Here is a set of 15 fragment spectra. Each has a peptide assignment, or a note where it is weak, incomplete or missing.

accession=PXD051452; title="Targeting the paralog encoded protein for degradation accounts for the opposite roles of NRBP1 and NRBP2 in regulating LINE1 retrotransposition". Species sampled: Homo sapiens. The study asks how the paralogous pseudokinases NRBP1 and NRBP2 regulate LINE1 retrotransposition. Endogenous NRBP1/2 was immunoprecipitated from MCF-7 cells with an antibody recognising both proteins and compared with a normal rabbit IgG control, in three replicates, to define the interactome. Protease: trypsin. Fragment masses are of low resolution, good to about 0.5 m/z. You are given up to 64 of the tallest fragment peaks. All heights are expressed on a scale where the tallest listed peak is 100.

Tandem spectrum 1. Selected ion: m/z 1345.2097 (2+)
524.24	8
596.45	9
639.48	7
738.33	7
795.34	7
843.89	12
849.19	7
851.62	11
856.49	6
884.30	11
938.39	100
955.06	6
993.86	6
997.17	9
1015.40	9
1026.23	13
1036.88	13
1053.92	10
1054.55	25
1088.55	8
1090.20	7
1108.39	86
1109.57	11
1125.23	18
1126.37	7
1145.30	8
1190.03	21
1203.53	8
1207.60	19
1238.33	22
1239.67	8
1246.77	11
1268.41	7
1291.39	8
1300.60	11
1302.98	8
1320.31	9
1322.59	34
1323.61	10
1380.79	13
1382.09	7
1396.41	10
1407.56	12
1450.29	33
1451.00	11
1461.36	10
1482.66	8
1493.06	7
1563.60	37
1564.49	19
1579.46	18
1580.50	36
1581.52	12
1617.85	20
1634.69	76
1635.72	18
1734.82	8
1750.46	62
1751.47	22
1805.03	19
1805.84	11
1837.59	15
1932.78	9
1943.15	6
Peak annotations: y6 at 738.33, y8 at 938.39, y10 at 1108.39, y11 at 1207.60, y12 at 1322.59, y13 at 1450.29, y14 at 1563.60, y15 at 1634.69, b8 at 884.30, b9 at 955.06, b10 at 1054.55, b11 at 1125.23, b12 at 1238.33, b15 at 1580.50, b17 at 1750.46, b18 at 1837.59, y10-H2O at 1090.20, b19-H2O at 1932.78, a10 at 1026.23, y10 13C at 1109.57, b11 13C at 1126.37, y12 13C at 1323.61, y14 13C at 1564.49, b15 13C at 1581.52, y15 13C at 1635.72, b17 13C at 1751.47
Top hit: AELAEQEIAVALQDVGISLVNNYTK via the M+1 peak
Posterior probability: 98%
Mods: none
Protein: Intermembrane lipid transfer protein VPS13A (VPS13A, Q96RL7)
Precursor neutral mass: 2688.405 Da (M+1 peak)
Residues the ladder does not order: A1-I8, G16-I17, V20-K25

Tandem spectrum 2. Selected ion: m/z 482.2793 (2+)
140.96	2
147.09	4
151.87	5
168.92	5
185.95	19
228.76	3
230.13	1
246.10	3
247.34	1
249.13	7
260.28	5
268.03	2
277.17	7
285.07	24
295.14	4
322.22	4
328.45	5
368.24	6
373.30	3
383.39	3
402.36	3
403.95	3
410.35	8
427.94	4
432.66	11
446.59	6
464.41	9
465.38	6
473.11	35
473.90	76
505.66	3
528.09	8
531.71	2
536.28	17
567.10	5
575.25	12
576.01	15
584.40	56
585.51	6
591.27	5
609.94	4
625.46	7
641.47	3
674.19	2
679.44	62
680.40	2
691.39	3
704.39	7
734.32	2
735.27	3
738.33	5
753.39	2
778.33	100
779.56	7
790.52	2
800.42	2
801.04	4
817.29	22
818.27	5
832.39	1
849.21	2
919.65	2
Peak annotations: y1 at 147.09, y3 at 373.30, y4 at 536.28, y5 at 679.44, y6 at 778.33, b2 at 185.95, b3 at 285.07, b5 at 591.27, b6 at 704.39, b7 at 817.29, b2-NH3 at 168.92, b3-NH3 at 268.03, p-H2O++ at 473.11, y5 13C at 680.40, b7 13C at 818.27
Top hit: GQVE(+14.02)YLLK
Posterior probability: 90%
Mods: methylation on E4
Protein: Chromobox protein homolog 5 (CBX5, P45973)
Precursor neutral mass: 962.544 Da
Residues the ladder does not order: G1-Q2

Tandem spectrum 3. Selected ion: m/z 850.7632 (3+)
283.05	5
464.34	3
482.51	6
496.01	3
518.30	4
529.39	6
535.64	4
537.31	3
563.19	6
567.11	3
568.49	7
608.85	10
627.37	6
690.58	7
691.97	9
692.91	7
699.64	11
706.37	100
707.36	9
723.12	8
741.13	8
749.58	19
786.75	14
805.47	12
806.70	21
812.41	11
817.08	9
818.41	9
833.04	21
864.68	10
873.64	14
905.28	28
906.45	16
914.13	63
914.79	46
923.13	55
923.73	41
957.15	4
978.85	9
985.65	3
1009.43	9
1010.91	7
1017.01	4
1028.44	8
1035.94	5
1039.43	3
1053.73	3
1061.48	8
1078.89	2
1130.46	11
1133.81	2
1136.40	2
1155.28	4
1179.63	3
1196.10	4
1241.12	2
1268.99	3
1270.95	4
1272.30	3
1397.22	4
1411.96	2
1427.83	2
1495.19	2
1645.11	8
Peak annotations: y4 at 496.01, y6 at 706.37, y7 at 805.47, y17++ at 978.85, b14++ at 749.58, b16++ at 873.64, b17++ at 923.13, b5-H2O at 464.34, b16-H2O++ at 864.68, b17-H2O++ at 914.13, b17-NH3++ at 914.79, b22-H2O++ at 1179.63, p-H3PO4+++ at 818.41
Top hit: HSSGILPTFQTNLTFTVPIS(+79.97)PGR
Posterior probability: 90%
Mods: phosphorylation on S20
Protein: Protein capicua homolog (CIC, Q96RK0)
Precursor neutral mass: 2549.268 Da
Residues the ladder does not order: H1-L6, P7-T14, F15-T16, P18-I19, S20-R23

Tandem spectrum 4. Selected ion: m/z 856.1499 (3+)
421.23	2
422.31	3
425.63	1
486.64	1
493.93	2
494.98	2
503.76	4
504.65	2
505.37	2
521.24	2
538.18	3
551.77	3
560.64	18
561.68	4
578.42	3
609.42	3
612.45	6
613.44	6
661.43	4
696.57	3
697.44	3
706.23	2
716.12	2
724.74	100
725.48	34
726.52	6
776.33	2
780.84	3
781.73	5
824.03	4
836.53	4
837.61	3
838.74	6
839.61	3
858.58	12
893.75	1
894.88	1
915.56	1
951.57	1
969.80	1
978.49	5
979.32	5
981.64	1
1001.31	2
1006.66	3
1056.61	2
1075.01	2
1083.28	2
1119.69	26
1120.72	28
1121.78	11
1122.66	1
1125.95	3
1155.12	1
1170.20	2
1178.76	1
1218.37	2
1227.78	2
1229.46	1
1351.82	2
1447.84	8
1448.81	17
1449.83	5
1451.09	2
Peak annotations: y6 at 612.45, y15 at 1447.84, y15++ at 724.74, b9 at 1006.66, b10 at 1119.69, b10++ at 560.64
Top hit: SR(+14.02)QPSPLLLLPPPAGLTSDPGPSVR
Posterior probability: 35%
Competing matches: another sequence or form (confidence 65%)
Precursor neutral mass: 2565.428 Da

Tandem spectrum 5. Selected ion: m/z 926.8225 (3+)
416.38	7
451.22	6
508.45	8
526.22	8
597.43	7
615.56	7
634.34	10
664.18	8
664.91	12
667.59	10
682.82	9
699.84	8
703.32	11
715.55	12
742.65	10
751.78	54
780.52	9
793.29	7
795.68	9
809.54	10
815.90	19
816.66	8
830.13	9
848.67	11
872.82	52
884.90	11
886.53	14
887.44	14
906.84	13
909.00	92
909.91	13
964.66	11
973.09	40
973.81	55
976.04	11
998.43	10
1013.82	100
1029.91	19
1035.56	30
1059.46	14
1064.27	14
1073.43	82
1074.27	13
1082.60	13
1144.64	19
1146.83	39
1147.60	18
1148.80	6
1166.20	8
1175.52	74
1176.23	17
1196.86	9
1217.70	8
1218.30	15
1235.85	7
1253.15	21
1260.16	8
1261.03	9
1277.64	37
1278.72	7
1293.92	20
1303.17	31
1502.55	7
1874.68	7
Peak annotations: y4 at 416.38, y5 at 634.34, y12++ at 703.32, b11 at 1277.64, b13 at 1502.55, b14++ at 815.90, b19++ at 1073.43, b21++ at 1217.70, b22++ at 1253.15, b23++ at 1303.17, b5-H2O at 526.22, b19-H2O++ at 1064.27, b23-H2O++ at 1293.92, y13++ or b13++ at 751.78, y15++ or b15++ at 872.82, y9 or b9 at 1035.56, b11 13C at 1278.72
Top hit: TVTELILQHQNPQQLSSNLW(+31.99)AAVR
Posterior probability: 40%
Competing matches: another sequence or form (confidence 60%)
Precursor neutral mass: 2777.446 Da

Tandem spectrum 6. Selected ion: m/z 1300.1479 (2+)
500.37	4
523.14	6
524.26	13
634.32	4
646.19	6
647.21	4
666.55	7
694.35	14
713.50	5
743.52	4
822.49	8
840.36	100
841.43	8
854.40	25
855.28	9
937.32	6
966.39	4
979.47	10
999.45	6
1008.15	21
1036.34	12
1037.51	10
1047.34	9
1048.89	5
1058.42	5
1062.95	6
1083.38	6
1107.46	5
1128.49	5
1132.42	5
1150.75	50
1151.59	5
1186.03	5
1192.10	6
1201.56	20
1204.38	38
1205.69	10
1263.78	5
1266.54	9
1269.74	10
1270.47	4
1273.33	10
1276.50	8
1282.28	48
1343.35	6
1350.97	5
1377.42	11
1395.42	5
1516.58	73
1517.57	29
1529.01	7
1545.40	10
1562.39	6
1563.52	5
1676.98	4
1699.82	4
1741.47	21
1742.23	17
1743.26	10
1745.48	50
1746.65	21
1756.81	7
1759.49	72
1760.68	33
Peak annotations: y6 at 646.19, y8 at 840.36, y10 at 1036.34, y11 at 1107.46, y12 at 1204.38, y15 at 1516.58, y17 at 1745.48, y20++ at 1008.15, y21++ at 1058.42, y23++ at 1150.75, b9 at 854.40, b11 at 1083.38, b14 at 1395.42, b18 at 1759.49, b10-H2O at 937.32, b13-H2O at 1276.50, b14-H2O at 1377.42, b16-H2O at 1545.40, b18-H2O at 1741.47, y8 13C at 841.43, b9 13C at 855.28, y10 13C at 1037.51, y15 13C at 1517.57, y17 13C at 1746.65, b18 13C at 1760.68
Top hit: TPTPSTPGDTQPNTPAPVPPAE(+14.02)DGIK
Posterior probability: 65%
Competing matches: TPTPSTPGDTQPNTPAPVPPAED(+14.02)GIK (confidence 20%); another sequence or form (confidence 15%)
Protein: Chromodomain-helicase-DNA-binding protein 4 (CHD4, Q14839)
Precursor neutral mass: 2598.281 Da

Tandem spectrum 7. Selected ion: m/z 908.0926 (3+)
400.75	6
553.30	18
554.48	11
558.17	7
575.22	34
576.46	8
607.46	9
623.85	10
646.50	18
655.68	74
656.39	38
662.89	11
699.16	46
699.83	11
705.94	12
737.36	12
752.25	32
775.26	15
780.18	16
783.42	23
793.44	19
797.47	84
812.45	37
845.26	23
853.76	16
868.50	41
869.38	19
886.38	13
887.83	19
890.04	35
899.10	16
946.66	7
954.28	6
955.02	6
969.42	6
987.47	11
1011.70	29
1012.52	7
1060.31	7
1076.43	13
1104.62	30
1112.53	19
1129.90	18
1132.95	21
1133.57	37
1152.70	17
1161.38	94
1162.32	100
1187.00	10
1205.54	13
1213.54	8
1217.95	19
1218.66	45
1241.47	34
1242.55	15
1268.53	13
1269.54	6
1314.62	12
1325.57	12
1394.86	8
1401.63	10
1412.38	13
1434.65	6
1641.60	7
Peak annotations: y5 at 553.30, y7 at 783.42, y9 at 987.47, y11 at 1213.54, y11++ at 607.46, y12++ at 655.68, y13++ at 699.16, y15++ at 797.47, y18++ at 954.28, y19++ at 1011.70, y21++ at 1104.62, y22++ at 1132.95, y23++ at 1161.38, y24++ at 1217.95, y24+++ at 812.45, b14 at 1325.57, b18++ at 868.50, b24++ at 1162.32, y9-H2O at 969.42, y23-H2O++ at 1152.70, b15-H2O at 1394.86, y20++ or b22-H2O++ at 1076.43
Top hit: TSVLGGGEDGIE(+14.02)PVSPPEGM(+15.99)TEPGHSR
Posterior probability: 35%
Competing matches: TSVLGGGED(+14.02)GIEPVSPPEGM(+15.99)TEPGHSR (confidence 30%); TSVLGGGE(+14.02)DGIEPVSPPEGM(+15.99)TEPGHSR (confidence 20%); another sequence or form (confidence 15%)
Protein: Nuclear receptor corepressor 2 (NCOR2, Q9Y618)
Precursor neutral mass: 2721.256 Da

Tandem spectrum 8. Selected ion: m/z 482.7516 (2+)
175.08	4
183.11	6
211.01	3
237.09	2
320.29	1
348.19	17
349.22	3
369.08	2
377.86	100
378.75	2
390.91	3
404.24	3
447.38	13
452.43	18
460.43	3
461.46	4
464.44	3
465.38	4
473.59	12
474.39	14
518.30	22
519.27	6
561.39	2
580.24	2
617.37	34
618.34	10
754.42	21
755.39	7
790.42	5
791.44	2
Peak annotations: y1 at 175.08, y3 at 404.24, y4 at 518.30, y5 at 617.37, y6 at 754.42, y6++ at 377.86, b3 at 348.19, b4 at 447.38, b5 at 561.39, b7 at 790.42, a2 at 183.11, a3 at 320.29, p-H2O++ at 473.59, y4 13C at 519.27, y5 13C at 618.34, y6 13C at 755.39, b7 13C at 791.44
Top hit: (+26.02)-ALHVNNDR
Posterior probability: 85%
Competing matches: another sequence or form (confidence 15%)
Mods: an acetaldehyde adduct on the N-terminus
Protein: Pre-mRNA-processing-splicing factor 8 (PRPF8, Q6P2Q9)
Precursor neutral mass: 963.489 Da
Residues the ladder does not order: A1-L2, N6-D7

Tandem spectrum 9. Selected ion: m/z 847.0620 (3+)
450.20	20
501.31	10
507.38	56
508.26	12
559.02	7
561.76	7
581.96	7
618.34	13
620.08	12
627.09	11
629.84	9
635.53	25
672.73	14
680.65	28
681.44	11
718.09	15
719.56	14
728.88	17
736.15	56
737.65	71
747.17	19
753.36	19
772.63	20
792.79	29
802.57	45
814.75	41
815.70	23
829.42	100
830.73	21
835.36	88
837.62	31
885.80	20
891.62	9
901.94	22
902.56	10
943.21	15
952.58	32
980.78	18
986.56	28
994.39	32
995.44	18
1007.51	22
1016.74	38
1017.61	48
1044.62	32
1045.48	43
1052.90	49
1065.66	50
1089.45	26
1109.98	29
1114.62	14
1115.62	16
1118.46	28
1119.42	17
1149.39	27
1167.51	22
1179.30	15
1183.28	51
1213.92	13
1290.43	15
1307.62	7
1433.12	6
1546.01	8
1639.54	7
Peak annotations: y3 at 450.20, y4 at 507.38, y5 at 635.53, y8 at 994.39, y9 at 1065.66, y12++ at 718.09, y13++ at 753.36, y14++ at 835.36, y20++ at 1213.92, b12++ at 737.65, b13 at 1546.01, b15++ at 902.56, b18++ at 1045.48, b20++ at 1183.28, y5-NH3 at 618.34, y4 13C at 508.26, y8 13C at 995.44
Top hit: LQEDKEQM(+31.99)AQQLAEETQGFQR
Posterior probability: 85%
Competing matches: another sequence or form (confidence 15%)
Mods: dioxidation on M8
Protein: Plectin (PLEC, Q15149)
Precursor neutral mass: 2538.164 Da
Residues the ladder does not order: Q2-Q7, Q10-L12, F19-Q20

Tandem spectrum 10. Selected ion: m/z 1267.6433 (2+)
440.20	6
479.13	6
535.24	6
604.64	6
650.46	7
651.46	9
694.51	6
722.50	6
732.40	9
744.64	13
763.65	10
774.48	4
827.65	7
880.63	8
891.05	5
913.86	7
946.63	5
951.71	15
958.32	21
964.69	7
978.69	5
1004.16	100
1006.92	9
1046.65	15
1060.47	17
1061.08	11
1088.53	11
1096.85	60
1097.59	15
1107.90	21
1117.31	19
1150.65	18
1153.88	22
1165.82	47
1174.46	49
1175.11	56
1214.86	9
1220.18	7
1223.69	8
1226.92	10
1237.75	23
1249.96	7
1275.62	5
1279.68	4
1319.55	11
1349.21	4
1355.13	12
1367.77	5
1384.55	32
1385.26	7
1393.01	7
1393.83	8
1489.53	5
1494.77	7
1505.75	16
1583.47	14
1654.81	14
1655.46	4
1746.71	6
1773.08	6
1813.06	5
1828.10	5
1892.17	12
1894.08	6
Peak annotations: y7 at 722.50, y9 at 880.63, y10 at 951.71, y12 at 1150.65, y13 at 1279.68, y15 at 1505.75, y18 at 1746.71, y19 at 1894.08, y22++ at 1096.85, y23++ at 1153.88, b9 at 958.32, b13 at 1384.55, b16 at 1654.81, b18 at 1813.06, b20++ at 1004.16, b21++ at 1060.47, b22++ at 1117.31, b23++ at 1174.46, y15-H2O++ at 744.64, b12-H2O at 1237.75, b23-H2O++ at 1165.82
Top hit: DLLPSDM(+15.99)AVALLEAQAGTGHIIDPA
Posterior probability: 90%
Competing matches: DLLP(+15.99)SDMAVALLEAQAGTGHIIDPA (confidence 5%)
Mods: oxidation on M7
Protein: Plectin (PLEC, Q15149)
Precursor neutral mass: 2533.272 Da
Residues the ladder does not order: D1-L2, P4-D6, A8-V9, A14-Q15, G17-T18, G19-H20, P24-A25

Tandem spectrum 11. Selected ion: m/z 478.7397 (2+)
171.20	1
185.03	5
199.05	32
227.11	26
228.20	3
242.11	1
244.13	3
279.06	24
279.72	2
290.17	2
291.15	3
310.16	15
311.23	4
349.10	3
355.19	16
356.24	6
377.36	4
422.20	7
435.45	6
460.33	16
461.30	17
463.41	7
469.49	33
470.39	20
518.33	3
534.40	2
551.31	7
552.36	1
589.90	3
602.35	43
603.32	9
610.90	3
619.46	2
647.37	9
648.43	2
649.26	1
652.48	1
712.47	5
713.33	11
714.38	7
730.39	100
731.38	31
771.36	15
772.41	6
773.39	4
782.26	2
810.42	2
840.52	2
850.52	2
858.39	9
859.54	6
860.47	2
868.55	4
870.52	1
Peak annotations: y2 at 310.16, y4 at 602.35, y5 at 730.39, b2 at 227.11, b3 at 355.19, b4 at 518.33, b5 at 647.37, b6 at 810.42, y5-H2O at 712.47, y5-NH3 at 713.33, a2 at 199.05, p-H2O++ at 469.49, y4 13C at 603.32, b5 13C at 648.43, y5 13C at 731.38
Top hit: (+26.02)-SLQYEYK
Posterior probability: 75%
Competing matches: another sequence or form (confidence 25%)
Precursor neutral mass: 955.465 Da

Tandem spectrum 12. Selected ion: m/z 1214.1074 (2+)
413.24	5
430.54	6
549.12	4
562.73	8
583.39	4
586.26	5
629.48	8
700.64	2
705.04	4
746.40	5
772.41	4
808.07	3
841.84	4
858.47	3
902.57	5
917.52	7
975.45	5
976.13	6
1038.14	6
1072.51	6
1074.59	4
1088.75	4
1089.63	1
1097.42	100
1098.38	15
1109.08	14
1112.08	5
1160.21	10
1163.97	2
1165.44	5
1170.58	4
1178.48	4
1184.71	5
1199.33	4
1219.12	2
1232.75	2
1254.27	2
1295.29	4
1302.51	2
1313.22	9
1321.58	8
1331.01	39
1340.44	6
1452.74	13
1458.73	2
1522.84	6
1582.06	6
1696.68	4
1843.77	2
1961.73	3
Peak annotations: y5 at 629.48, y6 at 772.41, y9 at 1097.42, y12 at 1452.74, y20++ at 1170.58, b9 at 975.45, b10 at 1088.75, b12 at 1331.01, y11-H2O at 1321.58, b10 13C at 1089.63, y9 13C at 1098.38
Top hit: SGVEVLFNELEIPVEE(+14.02)YSFGR
Posterior probability: 35%
Competing matches: another sequence or form (confidence 65%)
Precursor neutral mass: 2426.200 Da

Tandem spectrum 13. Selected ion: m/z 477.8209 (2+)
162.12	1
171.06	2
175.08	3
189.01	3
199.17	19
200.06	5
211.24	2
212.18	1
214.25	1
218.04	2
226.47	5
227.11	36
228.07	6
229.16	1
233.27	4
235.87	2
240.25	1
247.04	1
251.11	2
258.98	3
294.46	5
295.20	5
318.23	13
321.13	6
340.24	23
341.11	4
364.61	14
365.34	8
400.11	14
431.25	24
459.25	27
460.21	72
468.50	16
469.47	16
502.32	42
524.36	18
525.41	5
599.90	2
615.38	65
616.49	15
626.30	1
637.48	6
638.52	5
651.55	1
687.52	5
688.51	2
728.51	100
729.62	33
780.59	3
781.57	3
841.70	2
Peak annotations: y1 at 175.08, y2 at 318.23, y3 at 431.25, y4 at 502.32, y5 at 615.38, y6 at 728.51, y6++ at 364.61, b2 at 227.11, b3 at 340.24, b5 at 524.36, b6 at 637.48, b7 at 780.59, a2 at 199.17, b5 13C at 525.41, y5 13C at 616.49, y6 13C at 729.62
Top hit: LLILALE(+14.02)R
Posterior probability: 90%
Mods: methylation on E7
Protein: Pre-mRNA-processing-splicing factor 8 (PRPF8, Q6P2Q9)
Precursor neutral mass: 953.627 Da
Residues the ladder does not order: none

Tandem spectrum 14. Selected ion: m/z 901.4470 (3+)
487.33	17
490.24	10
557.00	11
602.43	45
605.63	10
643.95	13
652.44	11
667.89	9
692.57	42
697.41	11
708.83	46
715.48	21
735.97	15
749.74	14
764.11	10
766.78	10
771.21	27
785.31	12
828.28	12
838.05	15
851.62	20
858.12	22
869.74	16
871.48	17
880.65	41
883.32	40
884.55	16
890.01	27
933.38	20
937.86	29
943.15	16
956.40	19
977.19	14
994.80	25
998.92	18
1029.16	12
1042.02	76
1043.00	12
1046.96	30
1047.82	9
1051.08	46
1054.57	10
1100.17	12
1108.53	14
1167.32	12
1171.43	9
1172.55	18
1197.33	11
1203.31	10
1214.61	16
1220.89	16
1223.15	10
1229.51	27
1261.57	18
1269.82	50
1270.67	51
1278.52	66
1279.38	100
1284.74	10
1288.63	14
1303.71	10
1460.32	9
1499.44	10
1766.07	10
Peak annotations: y4 at 487.33, y5 at 602.43, y6 at 715.48, b12++ at 708.83, b15++ at 880.65, b16++ at 937.86, b17++ at 994.80, b18++ at 1051.08, b19++ at 1108.53, b20++ at 1172.55, b21++ at 1229.51, b22++ at 1278.52, y6-H2O at 697.41, b8-NH3 at 956.40, b15-H2O++ at 871.48, b18-H2O++ at 1042.02, b22-H2O++ at 1269.82, y9-H2O or b9-H2O at 1054.57
Top hit: QE(+14.02)DKDDLDVTELTNEDLLDQLVK
Posterior probability: 15%
Competing matches: QED(+14.02)KDDLDVTELTNEDLLDQLVK (confidence 15%); QEDKD(+14.02)DLDVTELTNEDLLDQLVK (confidence 15%); QEDKDD(+14.02)LDVTELTNEDLLDQLVK (confidence 15%); another sequence or form (confidence 40%)
Precursor neutral mass: 2701.319 Da

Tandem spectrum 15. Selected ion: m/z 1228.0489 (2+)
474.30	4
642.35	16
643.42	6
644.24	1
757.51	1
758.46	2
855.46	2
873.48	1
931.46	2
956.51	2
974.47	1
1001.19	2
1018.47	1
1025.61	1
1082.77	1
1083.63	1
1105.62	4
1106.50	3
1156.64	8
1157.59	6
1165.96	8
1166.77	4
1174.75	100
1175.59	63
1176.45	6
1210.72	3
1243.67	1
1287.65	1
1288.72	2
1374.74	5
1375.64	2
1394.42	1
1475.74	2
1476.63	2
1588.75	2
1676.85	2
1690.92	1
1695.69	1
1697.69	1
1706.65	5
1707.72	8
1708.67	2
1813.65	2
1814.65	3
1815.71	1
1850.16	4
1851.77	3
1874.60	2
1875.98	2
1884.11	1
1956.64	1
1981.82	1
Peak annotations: nothing assigned
Top hit: no peptide assigned
Precursor neutral mass: 2454.083 Da